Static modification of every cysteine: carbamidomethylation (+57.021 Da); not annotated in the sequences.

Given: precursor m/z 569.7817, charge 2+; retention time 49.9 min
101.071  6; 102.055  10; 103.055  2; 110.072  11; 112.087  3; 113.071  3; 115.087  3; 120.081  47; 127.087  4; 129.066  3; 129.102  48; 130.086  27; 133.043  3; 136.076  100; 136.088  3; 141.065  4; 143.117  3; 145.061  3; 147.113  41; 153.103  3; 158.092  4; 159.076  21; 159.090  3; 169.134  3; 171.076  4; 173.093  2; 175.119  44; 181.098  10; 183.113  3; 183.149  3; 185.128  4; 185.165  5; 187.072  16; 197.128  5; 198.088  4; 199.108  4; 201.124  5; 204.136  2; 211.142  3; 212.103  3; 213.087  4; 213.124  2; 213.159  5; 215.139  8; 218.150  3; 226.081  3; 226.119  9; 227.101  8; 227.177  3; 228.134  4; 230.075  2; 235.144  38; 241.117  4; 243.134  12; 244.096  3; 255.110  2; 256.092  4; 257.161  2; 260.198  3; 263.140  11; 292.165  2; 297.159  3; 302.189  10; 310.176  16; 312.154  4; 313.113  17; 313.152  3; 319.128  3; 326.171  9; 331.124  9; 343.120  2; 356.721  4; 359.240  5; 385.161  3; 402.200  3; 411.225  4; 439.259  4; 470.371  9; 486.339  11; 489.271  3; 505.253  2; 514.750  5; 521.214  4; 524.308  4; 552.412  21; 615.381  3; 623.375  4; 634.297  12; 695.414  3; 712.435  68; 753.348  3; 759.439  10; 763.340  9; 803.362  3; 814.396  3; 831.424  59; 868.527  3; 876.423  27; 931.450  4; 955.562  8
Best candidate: YVLELCADR
How sure: probable, 95%
Mods: only the fixed ones | Molecular formula: C49H79N13O16S | Calculated monoisotopic mass: 1137.5488 Da | Explained intensity: 27% | Bond coverage: 5 of 8 | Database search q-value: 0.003 | Species: Phaeodactylum tricornutum | Order taken from the database: Y1-V2, C6-D8
Assignments: 102.055 (immonium E) | 112.087 (immonium R-NH3) | 133.043 (immonium C(cam)) | 136.076 (immonium Y) | 158.092 (y1-NH3) | 175.119 (y1) | 235.144 (a2) | 263.140 (b2) | 521.214 (y4) | 634.297 (y5) | 763.340 (y6) | 876.423 (y7)

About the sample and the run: Origin (species): Phaeodactylum tricornutum. Experimental condition: strain: Pt1 CCMP2561; material: cells; time: 7 days. Protease for the digest: trypsin. Note that the data were acquired on Q Exactive HF with HCD fragmentation.